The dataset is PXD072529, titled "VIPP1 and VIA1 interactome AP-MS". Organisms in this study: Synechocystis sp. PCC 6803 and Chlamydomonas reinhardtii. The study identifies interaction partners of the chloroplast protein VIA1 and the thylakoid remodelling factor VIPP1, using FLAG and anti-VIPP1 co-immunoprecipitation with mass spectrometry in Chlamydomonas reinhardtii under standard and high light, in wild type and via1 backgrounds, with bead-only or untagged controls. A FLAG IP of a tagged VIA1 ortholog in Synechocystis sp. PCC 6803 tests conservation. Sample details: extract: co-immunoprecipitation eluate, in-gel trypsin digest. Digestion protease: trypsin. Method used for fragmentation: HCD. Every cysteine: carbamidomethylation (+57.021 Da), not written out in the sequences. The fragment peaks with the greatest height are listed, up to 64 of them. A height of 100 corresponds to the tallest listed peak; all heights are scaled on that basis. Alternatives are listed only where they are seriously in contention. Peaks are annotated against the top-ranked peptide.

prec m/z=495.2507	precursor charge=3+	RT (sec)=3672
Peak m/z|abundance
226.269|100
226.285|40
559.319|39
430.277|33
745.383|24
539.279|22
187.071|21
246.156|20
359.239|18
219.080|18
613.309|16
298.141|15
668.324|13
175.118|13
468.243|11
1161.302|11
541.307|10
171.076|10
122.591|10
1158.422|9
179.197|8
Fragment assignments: 559.319 y5 | 430.277 y4 | 745.383 y7 | 539.279 b6 | 187.071 internal GE | 246.156 y2 | 359.239 y3 | 298.141 internal PAE | 668.324 b7 | 175.118 y1 | 468.243 b5 | 541.307 y5-H2O
Likeliest peptide: VPAEAAEAGEEALAR, probability 0.99
PTMs: none; Elemental formula: C62H102N18O24; Monoisotopic mass: 1482.7314 Da; Intensity explained: 52%; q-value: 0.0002; Protein match: Ribosome biogenesis protein BOP1 homolog (CHLRE_10g417950v5, A0A2K3D8Y8); Location: 535-549; Organism: Chlamydomonas reinhardtii; Neutral mass: 1482.730 Da; Stretches of unproven order: V1-A5, G9-E10